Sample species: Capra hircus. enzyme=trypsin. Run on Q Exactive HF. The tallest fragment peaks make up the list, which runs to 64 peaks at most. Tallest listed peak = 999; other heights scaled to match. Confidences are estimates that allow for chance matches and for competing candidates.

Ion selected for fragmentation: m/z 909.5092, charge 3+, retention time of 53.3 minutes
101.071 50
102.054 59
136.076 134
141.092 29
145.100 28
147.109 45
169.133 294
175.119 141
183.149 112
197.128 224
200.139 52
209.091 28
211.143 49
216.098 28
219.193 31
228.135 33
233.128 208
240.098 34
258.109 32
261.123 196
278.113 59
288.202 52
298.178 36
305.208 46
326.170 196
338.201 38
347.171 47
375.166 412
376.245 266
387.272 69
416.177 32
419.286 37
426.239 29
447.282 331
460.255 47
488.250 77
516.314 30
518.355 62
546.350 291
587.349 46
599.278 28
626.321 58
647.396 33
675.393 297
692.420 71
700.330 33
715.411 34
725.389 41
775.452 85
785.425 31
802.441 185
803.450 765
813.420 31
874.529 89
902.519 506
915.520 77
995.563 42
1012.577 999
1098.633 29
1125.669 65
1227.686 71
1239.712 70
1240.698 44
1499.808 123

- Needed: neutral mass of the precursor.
  The calculation (m/z − 1.00728) × 3 returns 2725.506 Da.

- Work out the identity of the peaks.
  175.119 = y1 +R, 288.202 = y2 +I, 387.272 = y3 +V, 516.314 = y4 +E, 587.349 = y5 +A, 715.411 = y6 +Q, 802.441 = y7 +S, 915.520 = y8 +L, 1012.577 = y9 +P, 1125.669 = y10 +I, 1239.712 = y11 +N, 1499.808 = y13 +PY, 376.245 = b1 +[iTRAQ8plex]-A, 447.282 = b2 +A, 546.350 = b3 +V, 675.393 = b4 +E, 803.450 = b5 +Q, 902.519 = b6 +V, 1098.633 = b8 +PV, 1227.686 = b9 +E, 785.425 = y7-NH3, 995.563 = y9-NH3, 419.286 = a2, 518.355 = a3, 647.396 = a4, 874.529 = a6, 169.133 = int. VP-CO, 183.149 = int. IP-CO, 197.128 = int. VP, 200.139 = int. QV-CO, 211.143 = int. IP, 216.098 = int. SQ, 228.135 = int. QV, 233.128 = int. PY-CO, 240.098 = int. EQ-H2O, 258.109 = int. EQ, 261.123 = int. PY, 278.113 = int. YN, 298.178 = int. PLS, 326.170 = int. PVE, 375.166 = int. PYN, 416.177 = int. SQAE, 488.250 = int. PYNI, 700.330 = int. PVEPYN, 101.071 = immonium Q, 102.054 = immonium E, 136.076 = immonium Y

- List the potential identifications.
    [iTRAQ8plex]-AAVEQVPVEPYNIPLSQAEVIR (0.90)